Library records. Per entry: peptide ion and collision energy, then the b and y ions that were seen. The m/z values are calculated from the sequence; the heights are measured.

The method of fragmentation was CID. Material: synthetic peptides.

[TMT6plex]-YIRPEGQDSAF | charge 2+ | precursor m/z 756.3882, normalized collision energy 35
393.234 5 "b1"
444.761 12 "b5++"
473.271 1 "b6++"
506.318 5 "b2"
537.301 4 "b7++"
594.814 100 "b8++"
624.262 5 "y6"
638.330 18 "b9++"
662.419 6 "b3"
673.849 35 "b10++"
850.358 5 "y8"
888.514 6 "b5"
1006.459 4 "y9"
1073.594 1 "b7"
1119.543 6 "y10"
1188.621 2 "b8"
1275.653 1 "b9"

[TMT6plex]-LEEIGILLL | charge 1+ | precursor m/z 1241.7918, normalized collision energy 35
472.297 8 "b2"
601.339 24 "b3"
714.424 24 "b4"
770.502 1 "y7"
771.445 49 "b5"
884.529 81 "b6"
997.613 100 "b7"
1110.697 88 "b8"

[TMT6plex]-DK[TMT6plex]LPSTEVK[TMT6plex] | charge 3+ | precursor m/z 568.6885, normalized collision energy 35
345.197 30 "b1"
351.731 51 "b2++"
353.221 2 "y4++"
376.276 37 "y1"
408.273 100 "b3++"
445.263 7 "y6++"
456.800 12 "b4++"
475.344 47 "y2"
500.316 40 "b5++"
501.805 2 "y7++"
550.839 21 "b6++"
604.387 19 "y3"
615.361 77 "b7++"
664.895 28 "b8++"
680.434 65 "y8++"
702.455 7 "b2"
705.434 28 "y4"
792.466 14 "y5"
815.539 19 "b3"
889.519 74 "y6"
1002.603 7 "y7"

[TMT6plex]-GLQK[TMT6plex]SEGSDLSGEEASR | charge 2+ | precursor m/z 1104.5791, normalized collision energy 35
333.188 4 "y3"
400.276 2 "b2"
462.231 9 "y4"
528.334 5 "b3"
591.273 1 "y5"
648.295 5 "y6"
680.877 10 "b9++"
735.327 7 "y7"
737.419 2 "b10++"
780.935 2 "b11++"
809.446 1 "b12++"
840.916 3 "y14++"
848.411 100 "y8"
873.967 7 "b13++"
885.592 14 "b4"
904.945 3 "y15++"
938.489 7 "b14++"
961.487 6 "y16++"
963.438 5 "y9"
972.624 10 "b5"
974.007 7 "b15++"
1017.523 10 "b16++"
1050.470 3 "y10"
1107.491 4 "y11"
1158.688 4 "b7"
1236.534 6 "y12"
1245.720 3 "b8"
1323.566 14 "y13"
1360.747 88 "b9"
1473.831 6 "b10"
1560.863 4 "b11"
1617.885 2 "b12"
1680.824 4 "y14"
1746.927 9 "b13"
1808.882 1 "y15"
1875.970 6 "b14"

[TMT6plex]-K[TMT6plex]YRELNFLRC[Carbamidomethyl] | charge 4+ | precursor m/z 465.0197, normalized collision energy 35
179.048 10 "y1"
294.218 10 "b1++"
302.869 20 "b3+++"
335.150 40 "y2"
345.883 30 "b4+++"
375.749 20 "b2++"
383.578 10 "b5+++"
411.718 20 "y6++"
421.592 70 "b6+++"
448.234 60 "y3"
453.800 70 "b3++"
470.615 30 "b7+++"
508.310 60 "b8+++"
554.290 100 "y8++"
560.343 20 "b9+++"
587.428 10 "b1"
595.302 50 "y4"
631.885 50 "b6++"
635.822 10 "y9++"
705.419 50 "b7++"
709.345 30 "y5"
822.429 10 "y6"

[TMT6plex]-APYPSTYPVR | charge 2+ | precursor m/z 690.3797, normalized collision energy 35
274.187 2 "y2"
301.207 30 "b1"
371.240 3 "y3"
398.260 2 "b2"
410.222 2 "y7++"
534.303 5 "y4"
561.323 13 "b3"
635.351 3 "y5"
658.376 20 "b4"
722.383 2 "y6"
745.408 2 "b5"
819.436 20 "y7"
846.456 7 "b6"
982.499 4 "y8"
1009.519 17 "b7"
1079.552 100 "y9"
1106.572 1 "b8"
1205.640 8 "b9"

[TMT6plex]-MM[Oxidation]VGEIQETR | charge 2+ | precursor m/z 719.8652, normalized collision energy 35
276.167 100 "y2"
361.211 33 "b1"
646.352 67 "y5"
793.379 50 "b5"
832.416 50 "y7"
906.463 17 "b6"
931.484 33 "y8"
1078.520 17 "y9"
1163.564 67 "b8"

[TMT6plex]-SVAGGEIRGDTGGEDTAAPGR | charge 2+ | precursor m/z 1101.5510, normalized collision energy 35
317.202 2 "b1"
329.193 4 "y3"
400.230 3 "y4"
416.271 3 "b2"
471.267 4 "y5"
487.308 5 "b3"
544.329 3 "b4"
572.315 90 "y6"
586.317 5 "b10++"
601.351 4 "b5"
602.265 1 "y13++"
665.352 1 "b12++"
680.316 1 "y14++"
687.342 17 "y7"
730.393 22 "b6"
736.858 6 "y15++"
758.384 5 "b14++"
801.379 2 "y16++"
816.385 7 "y8"
829.890 1 "y17++"
843.477 3 "b7"
858.401 2 "y18++"
866.421 9 "b16++"
873.406 3 "y9"
893.919 5 "y19++"
901.940 7 "b17++"
930.428 22 "y10"
937.458 14 "b18++"
943.454 5 "y20++"
985.984 3 "b19++"
999.578 14 "b8"
1014.495 14 "b20++"
1031.475 100 "y11"
1056.600 6 "b9"
1146.502 4 "y12"
1171.627 100 "b10"
1203.524 15 "y13"
1272.675 5 "b11"
1329.696 1 "b12"
1359.625 2 "y14"
1386.718 3 "b13"
1472.709 10 "y15"
1515.760 18 "b14"
1630.787 84 "b15"
1715.794 2 "y18"
1731.835 2 "b16"
1802.872 3 "b17"
1873.909 17 "b18"
1885.900 1 "y20"

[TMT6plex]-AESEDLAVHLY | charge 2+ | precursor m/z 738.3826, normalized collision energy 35
295.165 1 "y2"
430.250 1 "b2"
432.224 12 "y3"
531.293 2 "y4"
591.304 100 "b9++"
602.330 1 "y5"
646.325 2 "b4"
647.846 60 "b10++"
715.414 7 "y6"
761.352 17 "b5"
874.436 6 "b6"
945.473 23 "b7"
1044.541 66 "b8"
1046.515 2 "y9"
1181.600 1 "b9"

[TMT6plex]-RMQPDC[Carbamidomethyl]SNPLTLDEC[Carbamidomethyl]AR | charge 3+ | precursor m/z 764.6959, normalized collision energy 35
246.156 1 "y2"
323.189 3 "b3++"
371.715 4 "b4++"
386.271 2 "b1"
406.187 11 "y3"
429.229 100 "b5++"
489.240 1 "y8++"
509.244 8 "b6++"
517.312 10 "b2"
535.229 64 "y4"
537.766 15 "y9++"
552.760 4 "b7++"
594.788 4 "y10++"
609.781 94 "b8++"
638.304 2 "y11++"
645.370 12 "b3"
650.256 28 "y5"
658.308 28 "b9++"
714.850 30 "b10++"
821.916 7 "b12++"
824.359 5 "y14++"
857.450 13 "b5"
864.388 52 "y7"
879.429 62 "b13++"
943.951 16 "b14++"
977.472 9 "y8"
1023.966 6 "b15++"
1059.484 11 "b16++"
1074.525 42 "y9"
1104.513 4 "b7"
1188.568 6 "y10"
1218.556 21 "b8"
1275.600 2 "y11"
1435.630 24 "y12"